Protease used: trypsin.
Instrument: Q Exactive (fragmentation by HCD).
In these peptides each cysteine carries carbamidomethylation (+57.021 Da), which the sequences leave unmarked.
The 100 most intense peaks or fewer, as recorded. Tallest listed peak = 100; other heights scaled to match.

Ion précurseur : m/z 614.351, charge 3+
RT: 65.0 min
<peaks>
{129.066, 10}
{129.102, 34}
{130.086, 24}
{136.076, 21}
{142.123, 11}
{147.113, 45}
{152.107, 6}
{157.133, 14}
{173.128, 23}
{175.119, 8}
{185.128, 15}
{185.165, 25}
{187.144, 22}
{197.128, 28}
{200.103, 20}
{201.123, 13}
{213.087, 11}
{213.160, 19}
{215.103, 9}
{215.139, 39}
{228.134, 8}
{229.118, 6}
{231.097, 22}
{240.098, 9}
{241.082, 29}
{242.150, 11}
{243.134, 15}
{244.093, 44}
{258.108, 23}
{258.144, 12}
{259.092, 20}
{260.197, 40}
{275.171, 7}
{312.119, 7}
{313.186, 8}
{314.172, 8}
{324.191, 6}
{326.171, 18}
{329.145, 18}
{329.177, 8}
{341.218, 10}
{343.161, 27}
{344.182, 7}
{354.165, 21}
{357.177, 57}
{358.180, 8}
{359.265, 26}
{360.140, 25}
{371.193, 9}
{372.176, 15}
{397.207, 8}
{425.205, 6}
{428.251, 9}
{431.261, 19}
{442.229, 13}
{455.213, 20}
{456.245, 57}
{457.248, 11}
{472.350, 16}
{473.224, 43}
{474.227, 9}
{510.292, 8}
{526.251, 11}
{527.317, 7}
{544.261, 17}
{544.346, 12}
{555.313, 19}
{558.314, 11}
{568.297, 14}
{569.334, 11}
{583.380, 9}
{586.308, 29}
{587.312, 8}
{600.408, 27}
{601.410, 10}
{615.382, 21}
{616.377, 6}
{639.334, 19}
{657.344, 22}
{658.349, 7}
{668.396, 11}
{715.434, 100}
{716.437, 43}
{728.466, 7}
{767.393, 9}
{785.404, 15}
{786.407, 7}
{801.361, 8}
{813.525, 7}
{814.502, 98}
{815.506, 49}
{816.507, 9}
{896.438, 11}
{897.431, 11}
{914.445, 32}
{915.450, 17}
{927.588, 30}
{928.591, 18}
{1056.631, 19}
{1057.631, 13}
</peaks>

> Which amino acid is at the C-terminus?
K = lysine.

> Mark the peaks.
147.11 -> y1 | 260.20 -> y2 | 359.27 -> y3 | 472.35 -> y4 | 600.41 -> y5 | 715.43 -> y6 | 814.50 -> y7 | 927.59 -> y8 | 1056.63 -> y9 | 215.14 -> b2 | 344.18 -> b3 | 473.22 -> b4 | 586.31 -> b5 | 657.34 -> b6 | 785.40 -> b7 | 914.45 -> b8 | 129.10 -> y1-H2O | 130.09 -> y1-NH3 | 583.38 -> y5-NH3 | 197.13 -> b2-H2O | 326.17 -> b3-H2O | 455.21 -> b4-H2O | 568.30 -> b5-H2O | 639.33 -> b6-H2O | 767.39 -> b7-H2O | 896.44 -> b8-H2O | 187.14 -> a2 | 558.31 -> a5 | 157.13 -> internal LA-CO | 185.13 -> internal LA | 185.17 -> internal LV-CO | 200.10 -> internal AQ | 213.09 -> internal TE-H2O | 213.16 -> internal LV | 215.10 -> internal VD | 231.10 -> internal TE | 240.10 -> internal QE-H2O | 241.08 -> internal EE-H2O | 242.15 -> internal QL | 243.13 -> internal EL | 244.09 -> internal DQ | 258.11 -> internal QE | 259.09 -> internal EE | 313.19 -> internal LAQ | 314.17 -> internal ELA | 329.15 -> internal AQE | 341.22 -> internal QLV | 343.16 -> internal VDQ | 354.17 -> internal EEL-H2O | 357.18 -> internal DQL | 360.14 -> internal TEE | 371.19 -> internal QEL | 372.18 -> internal EEL | 442.23 -> internal ELAQ | 456.25 -> internal LVDQ | 358.18 -> internal DQL iso1 | 457.25 -> internal LVDQ iso1 | 474.23 -> b4 iso1 | 587.31 -> b5 iso1 | 601.41 -> y5 iso1 | 658.35 -> b6 iso1 | 716.44 -> y6 iso1 | 786.41 -> b7 iso1 | 815.51 -> y7 iso1 | 816.51 -> y7 iso2 | 915.45 -> b8 iso1 | 928.59 -> y8 iso1 | 1057.63 -> y9 iso1

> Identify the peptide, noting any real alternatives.
LTEELAQELVDQLVIK
Certainty: secure, 99%

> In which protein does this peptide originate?
Formate acetyltransferase (Cthe_0505, A3DCR3, Acetivibrio thermocellus), residues 285 to 300.

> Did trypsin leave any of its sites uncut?
None.

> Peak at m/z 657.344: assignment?
The signal at m/z 657.344 is annotated b6: the first 6 residues (LTEELA), charge 1+.